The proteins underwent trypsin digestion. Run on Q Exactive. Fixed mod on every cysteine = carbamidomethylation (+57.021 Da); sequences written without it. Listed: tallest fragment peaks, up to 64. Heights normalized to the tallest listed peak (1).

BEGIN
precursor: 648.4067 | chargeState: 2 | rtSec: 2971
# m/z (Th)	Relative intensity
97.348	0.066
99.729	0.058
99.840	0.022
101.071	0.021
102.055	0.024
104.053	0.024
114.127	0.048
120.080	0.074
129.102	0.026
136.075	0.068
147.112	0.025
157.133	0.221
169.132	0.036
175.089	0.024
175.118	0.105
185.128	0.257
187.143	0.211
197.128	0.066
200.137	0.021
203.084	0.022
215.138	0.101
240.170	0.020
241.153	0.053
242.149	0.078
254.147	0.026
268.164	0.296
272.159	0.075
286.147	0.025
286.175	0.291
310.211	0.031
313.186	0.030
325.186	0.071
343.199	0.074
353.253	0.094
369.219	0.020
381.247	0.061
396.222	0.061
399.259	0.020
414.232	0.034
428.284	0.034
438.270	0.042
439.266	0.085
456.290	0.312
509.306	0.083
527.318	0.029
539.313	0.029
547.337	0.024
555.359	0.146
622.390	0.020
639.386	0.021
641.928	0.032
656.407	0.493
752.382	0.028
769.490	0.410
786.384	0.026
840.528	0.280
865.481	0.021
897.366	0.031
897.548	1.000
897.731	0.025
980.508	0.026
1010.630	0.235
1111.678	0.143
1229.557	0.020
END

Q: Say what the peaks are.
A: 157.133 [a2] | 169.132 [VP-CO internal] | 175.118 [y1] | 185.128 [b2] | 187.143 [LT-CO internal] | 197.128 [VP internal] | 215.138 [LT internal] | 242.149 [LGA internal] | 254.147 [TLG-H2O internal] | 268.164 [b3-H2O] | 272.159 [TLG internal] | 286.175 [b3] | 310.211 [VPL internal] | 343.199 [TLGA internal] | 381.247 [b4-H2O] | 399.259 [b4] | 438.270 [b5-H2O] | 439.266 [y4-NH3] | 509.306 [b6-H2O] | 527.318 [b6] | 547.337 [y11-H2O++] | 555.359 [y5] | 622.390 [b7-H2O] | 639.386 [y6-NH3] | 656.407 [y6] | 769.490 [y7] | 897.548 [y9] | 1010.630 [y10] | 1111.678 [y11]

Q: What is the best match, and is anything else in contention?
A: ALTLGALTVPLAR
Probability: 0.99

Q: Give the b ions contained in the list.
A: b2, b3, b4 and b6.

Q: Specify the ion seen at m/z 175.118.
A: Identity of m/z 175.118: y1 - the last residue (R), charge 1+.

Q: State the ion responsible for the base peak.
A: The ion observed at m/z 897.548 is y9. It represents the last 9 residues (GALTVPLAR), charge 1+.